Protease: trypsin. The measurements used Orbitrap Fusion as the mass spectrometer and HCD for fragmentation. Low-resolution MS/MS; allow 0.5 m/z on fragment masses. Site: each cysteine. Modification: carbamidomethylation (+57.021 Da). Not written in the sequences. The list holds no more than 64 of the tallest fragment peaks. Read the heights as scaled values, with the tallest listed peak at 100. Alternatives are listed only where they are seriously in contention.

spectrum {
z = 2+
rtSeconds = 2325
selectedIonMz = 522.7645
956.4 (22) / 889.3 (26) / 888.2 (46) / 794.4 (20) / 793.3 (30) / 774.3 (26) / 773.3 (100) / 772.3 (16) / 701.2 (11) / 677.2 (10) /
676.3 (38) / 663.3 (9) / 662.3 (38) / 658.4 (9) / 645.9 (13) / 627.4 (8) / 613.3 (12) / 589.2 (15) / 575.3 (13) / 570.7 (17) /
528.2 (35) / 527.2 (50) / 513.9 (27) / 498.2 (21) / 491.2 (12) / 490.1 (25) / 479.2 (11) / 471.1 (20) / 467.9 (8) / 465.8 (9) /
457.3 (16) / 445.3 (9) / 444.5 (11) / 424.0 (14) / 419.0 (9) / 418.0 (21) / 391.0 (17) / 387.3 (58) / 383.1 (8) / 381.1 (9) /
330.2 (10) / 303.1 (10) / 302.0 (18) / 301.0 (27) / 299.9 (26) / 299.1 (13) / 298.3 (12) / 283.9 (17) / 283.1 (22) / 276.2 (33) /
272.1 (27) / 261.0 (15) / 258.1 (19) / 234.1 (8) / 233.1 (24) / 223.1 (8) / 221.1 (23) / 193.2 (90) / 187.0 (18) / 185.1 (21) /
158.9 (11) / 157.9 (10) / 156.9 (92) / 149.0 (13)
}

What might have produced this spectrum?
GVDPSVVDEK
Estimated confidence: 99%

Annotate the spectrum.
| m/z | ion |
|---|---|
| 156.9 | b2 |
| 258.1 | y2-H2O |
| 272.1 | b3 |
| 276.2 | y2 |
| 387.3 | y7++ |
| 391.0 | y3 |
| 490.1 | y4 |
| 513.9 | prec-H2O++ |
| 589.2 | y5 |
| 676.3 | y6 |
| 677.2 | y6 iso1 |
| 773.3 | y7 |
| 774.3 | y7 iso1 |
| 888.2 | y8 |
| 889.3 | y8 iso1 |

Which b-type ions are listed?
b2 and b3.

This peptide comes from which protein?
DNA polymerase III PolC-type (polC, D6GRA9), residues 645 to 654.